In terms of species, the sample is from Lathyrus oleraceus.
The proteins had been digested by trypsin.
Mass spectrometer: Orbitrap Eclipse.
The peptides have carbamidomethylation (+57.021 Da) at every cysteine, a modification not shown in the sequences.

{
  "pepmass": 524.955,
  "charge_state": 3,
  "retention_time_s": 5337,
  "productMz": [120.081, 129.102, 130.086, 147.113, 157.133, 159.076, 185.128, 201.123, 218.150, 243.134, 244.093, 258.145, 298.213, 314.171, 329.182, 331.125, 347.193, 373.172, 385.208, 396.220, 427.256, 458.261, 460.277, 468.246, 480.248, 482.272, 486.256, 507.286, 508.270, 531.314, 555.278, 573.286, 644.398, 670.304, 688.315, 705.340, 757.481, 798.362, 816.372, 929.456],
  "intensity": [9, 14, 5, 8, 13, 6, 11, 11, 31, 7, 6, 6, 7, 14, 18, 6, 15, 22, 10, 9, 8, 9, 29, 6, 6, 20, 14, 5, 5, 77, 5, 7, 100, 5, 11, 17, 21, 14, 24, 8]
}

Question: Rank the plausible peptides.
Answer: TGVDLSDQILALEAK
Match confidence: confident
Next best: none close

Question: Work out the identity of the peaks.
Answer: 644.40 [y6]; 531.31 [y5]; 218.15 [y2]; 460.28 [y4]; 816.37 [b8]; 373.17 [b4]; 757.48 [y7]; 329.18 [y3-H2O]; 347.19 [y3]; 798.36 [b8-H2O]; 486.26 [b5]; 129.10 [y1-H2O]; 314.17 [int. ALE]; 157.13 [int. LA-CO]; 201.12 [y2-NH3]; 185.13 [int. LA]; 688.32 [b7]; 385.21 [int. GVDL]; 458.26 [a5]; 147.11 [y1]; 929.46 [b9]; 427.26 [int. LALE]; 298.21 [int. ILA]; 243.13 [int. LE]; 573.29 [b6]; 159.08 [b2]; 468.25 [b5-H2O]; 244.09 [int. DQ]; 331.13 [int. SDQ]; 258.15 [b3]; 555.28 [b6-H2O]; 670.30 [b7-H2O]; 130.09 [y1-NH3]

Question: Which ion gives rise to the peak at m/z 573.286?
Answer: m/z 573.286 is labelled b6, which refers to the first 6 residues (TGVDLS), charge 1+.

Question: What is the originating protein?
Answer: Acetyl-coenzyme A carboxylase carboxyl transferase subunit alpha, chloroplastic (ACCA, Q41008, Pisum sativum), residues 116 to 130; number of other genes with the same peptide: 1.